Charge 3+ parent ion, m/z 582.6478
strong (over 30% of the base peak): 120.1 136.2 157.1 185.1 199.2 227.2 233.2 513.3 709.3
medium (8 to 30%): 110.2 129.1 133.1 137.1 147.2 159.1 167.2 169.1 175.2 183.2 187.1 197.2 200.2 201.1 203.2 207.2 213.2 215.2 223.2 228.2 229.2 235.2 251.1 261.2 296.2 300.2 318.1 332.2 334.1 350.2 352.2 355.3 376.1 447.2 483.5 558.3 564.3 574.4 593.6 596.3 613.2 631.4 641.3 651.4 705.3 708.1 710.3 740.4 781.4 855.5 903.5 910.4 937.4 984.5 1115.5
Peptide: ALFLDAMEDVQPLKR
P(correct): 0.99
Other contenders: none
Precursor error: +1.9 ppm
Bond coverage: 10 of 14
Observed mass: 1744.922 Da
Order taken from the database: A1-L2, D5-A6, P12-K14
Fragment assignments: 120.1 [imm. F]; 157.1 [a2 or y1-H2O]; 185.1 [b2]; 513.3 [y4]; 651.4 [y11^2+]; 855.5 [y7]; 332.2 [b3]; 984.5 [y8]; 708.1 [y12^2+]; 175.2 [y1]; 641.3 [y5]; 558.3 [y9^2+]; 631.4 [b6]; 781.4 [y13^2+]; 740.4 [y6]; 1115.5 [y9]

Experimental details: Sample from Salmonella phage SPN3US. Experimental condition: material: cells; medium: M9CA medium with glucose. Enzyme used for proteolysis: trypsin. Which instrument? Orbitrap Fusion Lumos. Low-resolution MS/MS; allow 0.5 m/z on fragment masses.